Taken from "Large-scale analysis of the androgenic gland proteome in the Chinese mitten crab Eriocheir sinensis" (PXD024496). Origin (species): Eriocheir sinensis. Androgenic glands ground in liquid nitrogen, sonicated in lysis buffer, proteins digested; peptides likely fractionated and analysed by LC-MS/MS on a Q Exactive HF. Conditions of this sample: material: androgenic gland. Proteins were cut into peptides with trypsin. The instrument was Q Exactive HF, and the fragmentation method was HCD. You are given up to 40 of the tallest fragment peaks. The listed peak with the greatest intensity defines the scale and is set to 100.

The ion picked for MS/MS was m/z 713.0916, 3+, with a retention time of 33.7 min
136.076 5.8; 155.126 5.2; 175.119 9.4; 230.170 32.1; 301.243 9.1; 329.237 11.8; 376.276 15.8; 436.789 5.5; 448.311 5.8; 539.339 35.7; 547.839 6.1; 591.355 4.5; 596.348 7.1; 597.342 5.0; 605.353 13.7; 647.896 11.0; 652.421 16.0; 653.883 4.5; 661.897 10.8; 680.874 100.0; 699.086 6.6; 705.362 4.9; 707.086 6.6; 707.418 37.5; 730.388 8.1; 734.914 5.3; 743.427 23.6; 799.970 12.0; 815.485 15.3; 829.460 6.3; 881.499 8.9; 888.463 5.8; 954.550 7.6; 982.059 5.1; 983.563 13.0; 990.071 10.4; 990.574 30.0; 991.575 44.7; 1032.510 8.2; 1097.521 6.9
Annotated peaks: 136.076 = imm Y | 230.170 = whole tag | 376.276 = y1 | 436.789 = b3 2+ | 539.339 = y2 | 596.348 = b6-H2O 2+ | 605.353 = b6 2+ | 652.421 = y3 | 661.897 = b7 2+ | 707.086 = parent-H2O 3+ | 707.418 = parent-NH3 3+ | 734.914 = b8-NH3 2+ | 743.427 = b8 2+ | 799.970 = b9 2+ | 815.485 = y4 | 881.499 = b10 2+
Ranking: {"[TMT6plex]-RK[TMT6plex]ESYSIYIYK[TMT6plex]": "99%"}
Precursor error: -1.0 ppm | Bond coverage: 6 of 10 | Precursor neutral mass: 2136.253 Da | Order not shown by the fragments: R1-E3, S4-S6